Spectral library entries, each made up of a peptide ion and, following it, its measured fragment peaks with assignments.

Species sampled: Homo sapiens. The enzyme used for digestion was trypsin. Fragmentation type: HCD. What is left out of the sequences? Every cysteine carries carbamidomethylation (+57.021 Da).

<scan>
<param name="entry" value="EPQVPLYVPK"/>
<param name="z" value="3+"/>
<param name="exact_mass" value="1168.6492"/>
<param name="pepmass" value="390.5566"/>
<masses>120.081 129.102 130.086 136.076 147.113 149.023 167.034 181.097 182.129 183.113 183.149 191.081 191.118 197.128 200.139 207.100 209.092 209.129 211.144 226.120 226.155 228.135 235.144 244.165 263.140 284.009 313.024 319.142 325.188 337.150 343.234 355.161 374.208 408.224 419.191 436.219 445.280 454.230 473.274 506.297 533.273 551.285 619.383 646.354 716.433</masses>
<heights>5 11 5 17 9 100 19 5 5 8 10 3 3 2 7 2 9 2 5 4 14 2 6 64 2 4 5 1 4 48 10 2 6 18 3 23 3 8 4 25 3 5 7 1 7</heights>
<ion>"" "y1-H2O" "y1-NH3" "immonium Y" "y1" "" "" "" "" "" "int(PL-CO)" "" "" "int(VP)" "int(QV-CO)" "" "b2-H2O" "" "int(PL)" "int(PQ)" "y2-H2O" "int(QV)" "int(YV-CO)" "y2" "int(YV)" "" "" "" "int(PQV)" "b3-H2O" "y3" "b3" "int(PLY)" "" "" "b4-H2O" "" "b4" "int(VPLY)" "y4" "b5-H2O" "b5" "y5" "b6-H2O" "y6"</ion>
</scan>
Confidence: 99%

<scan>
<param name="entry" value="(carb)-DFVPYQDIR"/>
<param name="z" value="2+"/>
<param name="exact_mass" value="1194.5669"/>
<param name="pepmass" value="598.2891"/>
<masses>110.072 120.081 129.102 130.087 136.076 143.118 147.113 155.082 157.098 159.040 159.092 171.113 175.119 183.150 185.056 185.093 185.165 197.128 199.180 217.097 219.150 226.119 227.102 227.175 233.128 235.108 260.104 260.198 261.124 263.103 278.113 288.203 306.109 377.184 389.183 403.229 405.177 454.973 478.230 504.205 505.214 531.284 632.365 694.352 756.426 774.383 791.405 806.380 819.449 884.482 885.497 890.475 966.513 967.515 981.536 1080.606</masses>
<heights>5 97 7 3 6 6 5 4 1 4 2 1 11 3 1 1 1 1 9 1 3 4 1 4 4 4 1 1 4 3 4 34 48 1 3 1 4 4 1 4 1 5 1 5 4 3 100 2 1 3 1 2 4 9 4 1</heights>
<ion>"" "immonium F" "" "" "immonium Y" "" "" "" "" "b1" "" "" "y1" "" "" "" "" "int(VP)" "" "" "" "" "" "" "int(PY-CO)" "" "" "" "int(PY)" "" "a2" "y2" "b2" "a3" "int(PYQ)" "y3" "b3" "" "" "" "" "y4" "" "y5" "" "y6-NH3" "y6" "" "" "" "" "y7" "" "" "" ""</ion>
</scan>
Confidence: 99%

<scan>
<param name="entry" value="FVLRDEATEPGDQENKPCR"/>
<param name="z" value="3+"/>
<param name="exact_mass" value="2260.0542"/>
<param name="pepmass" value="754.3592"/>
<masses>120.081 129.102 175.120 183.149 211.144 219.149 226.118 228.171 247.144 268.166 270.109 282.181 287.135 310.213 339.203 353.254 356.231 357.214 374.240 375.223 381.250 398.166 432.203 438.272 466.337 474.289 481.313 487.325 494.330 509.309 516.329 527.213 560.297 566.365 567.350 580.382 584.377 591.351 600.775 608.378 622.428 655.418 674.340 737.453 752.321 760.398 769.349 786.362 803.383 831.443 914.467 931.438 932.480 1017.513 1033.532 1046.477 1061.527 1103.495 1183.527 1200.544 1203.533 1330.620 1331.622 1587.732</masses>
<heights>9 10 8 7 5 9 5 2 7 2 12 6 4 2 36 6 6 5 14 5 13 5 47 14 3 2 3 2 11 18 2 5 7 3 3 4 100 5 11 20 2 6 15 6 2 6 6 2 12 9 13 10 17 4 15 3 67 10 2 24 2 9 10 2</heights>
<ion>"immonium F" "" "y1" "" "" "a2" "" "" "b2" "" "int(PGD)" "" "" "" "" "" "" "" "" "" "" "int(PGDQ)" "y3" "" "" "" "" "" "" "" "b4" "int(PGDQE)" "y4" "" "" "" "" "" "y10(2+)" "" "" "" "y5" "" "" "b6" "" "y6-NH3" "y6" "b7" "b8-H2O" "y7" "b8" "" "a9" "y8" "b9" "y9" "y10-NH3" "y10" "" "b12" "b12 isotope" "b14"</ion>
</scan>
Confidence: 99%

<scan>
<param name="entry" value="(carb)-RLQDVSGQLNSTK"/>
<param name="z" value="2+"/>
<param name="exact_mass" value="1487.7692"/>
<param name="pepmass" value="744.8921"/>
<masses>110.072 129.103 129.111 130.087 136.076 147.113 175.119 200.115 226.156 228.135 230.151 244.165 248.161 262.138 271.177 273.120 282.145 288.205 315.041 317.183 327.203 335.193 386.202 399.188 432.215 441.256 444.998 449.237 455.216 458.298 516.268 532.275 539.259 556.284 557.295 562.324 615.651 655.350 723.391 728.419 736.382 742.386 747.398 799.409 834.432 857.479 910.448 911.433 927.468 933.505 1012.556 1013.546 1023.530 1040.537 1041.564 1048.528 1122.503 1137.578 1150.520 1154.599 1155.579 1224.592 1241.635 1325.655</masses>
<heights>10 100 7 43 13 100 54 29 16 13 13 8 73 8 8 14 11 8 8 11 12 61 8 8 8 11 8 43 8 10 16 8 31 88 9 38 7 55 12 8 13 27 14 31 15 10 26 12 82 54 29 10 30 49 14 13 13 13 9 34 11 9 28 10</heights>
<ion>"" "y1-H2O" "" "y1-NH3" "" "y1" "" "b1" "" "int(LN)" "y2-H2O" "" "y2" "" "" "int(SGQ)" "" "" "" "y3-H2O" "" "y3" "int(SGQL)" "" "y4-NH3" "b3" "" "y4" "" "" "" "" "b4-NH3" "b4" "" "y5" "" "b5" "" "" "p-NH3(2+)" "b6" "y7" "b7" "y8" "" "b8-NH3" "" "b8" "y9" "a9" "" "b9-NH3" "b9" "" "y10" "" "b10-NH3" "" "b10" "" "b11-NH3" "b11" "b12-NH3"</ion>
</scan>
Confidence: 99%

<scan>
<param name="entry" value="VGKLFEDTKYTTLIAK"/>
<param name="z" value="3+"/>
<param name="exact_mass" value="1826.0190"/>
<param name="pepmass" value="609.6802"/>
<masses>102.056 110.072 120.081 129.103 130.087 136.076 147.113 149.045 157.098 167.056 175.119 186.124 197.165 200.140 212.139 218.150 221.084 230.150 233.166 237.124 239.095 246.156 261.161 281.197 285.010 285.192 298.176 299.062 331.233 348.155 355.070 373.081 380.267 392.143 398.277 415.036 418.996 444.318 461.240 469.290 479.250 510.810 519.814 545.362 576.656 633.326 641.844 646.415 674.378 690.351 715.384 748.894 771.924 789.415 795.360 809.477 835.966 864.481 890.458 937.567 1038.613 1153.633 1282.691 1283.671</masses>
<heights>2 5 19 100 10 13 16 3 4 2 2 21 2 6 2 19 5 7 6 3 13 3 6 3 9 6 3 14 7 2 66 6 5 3 13 5 6 3 4 4 2 2 11 7 3 3 4 13 3 4 9 3 13 8 3 30 3 9 4 4 2 2 3 2</heights>
<ion>"immonium E" "" "immonium F" "a2" "y1-NH3" "immonium Y" "y1" "" "b2" "" "" "int(GK)" "" "y2-H2O" "int(TK-H2O)" "y2" "" "int(TK)" "int(LF-CO)" "" "" "" "int(LF)" "" "" "b3" "" "" "y3" "" "" "" "b4-H2O" "int(FED)" "b4" "" "" "y4" "" "y8(2+)" "int(YTTL)" "y9-H2O(2+)" "y9(2+)" "y5" "y15(3+)" "b11-NH3(2+)" "b11(2+)" "y6" "b6" "" "y12(2+)" "b13(2+)" "y13(2+)" "b7" "" "y7" "y14(2+)" "y15(2+)" "b8" "y8" "y9" "y10" "" ""</ion>
</scan>
Confidence: 99%

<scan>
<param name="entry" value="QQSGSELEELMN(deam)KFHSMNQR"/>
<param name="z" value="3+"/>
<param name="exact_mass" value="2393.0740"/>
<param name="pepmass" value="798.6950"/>
<masses>120.081 128.082 129.066 129.102 146.092 175.119 183.149 211.144 223.071 226.119 239.114 240.098 244.129 257.123 309.120 327.131 343.127 366.140 372.176 384.151 417.222 453.177 471.184 524.262 548.257 581.775 582.203 582.291 600.230 635.291 647.298 647.799 695.298 704.341 713.328 759.384 768.370 768.855 772.351 787.688 792.682 793.031 824.358 832.880 842.360 845.385 858.482 889.424 890.412 919.424 953.940 954.432 970.413 971.402 1025.977 1026.972 1047.521 1048.506 1060.975 1069.490 1083.489 1162.537 1214.542 1329.559</masses>
<heights>11 12 42 56 28 16 36 17 12 15 42 99 36 52 17 42 12 64 10 56 12 49 33 33 31 71 57 12 38 75 11 11 28 15 23 15 11 14 100 12 64 82 16 15 12 11 12 33 14 95 13 32 32 15 13 28 55 33 11 56 28 54 13 16</heights>
<ion>"immonium F" "" "" "" "" "y1" "" "" "" "" "b2-H2O" "b2-NH3" "int(N(deam)K)" "b2" "" "b3-NH3" "" "" "int(ELE)" "b4-NH3" "y3" "" "b5-NH3" "y8(2+)" "y4" "y9(2+)" "" "" "b6-NH3" "y5" "y10(2+)" "y10(2+) isotope" "" "" "y18(3+)" "" "y12(2+)" "" "y6" "" "p-H2O(3+)" "p-NH3(3+)" "y13-NH3(2+)" "y13(2+)" "b8-NH3" "" "" "y14(2+)" "" "y7" "y15(2+)" "" "b9-H2O" "b9-NH3" "y17(2+)" "" "y8" "" "y18-NH3(2+)" "y18(2+)" "b10-H2O" "y9" "b11-H2O" "b12-H2O"</ion>
</scan>
Confidence: 99%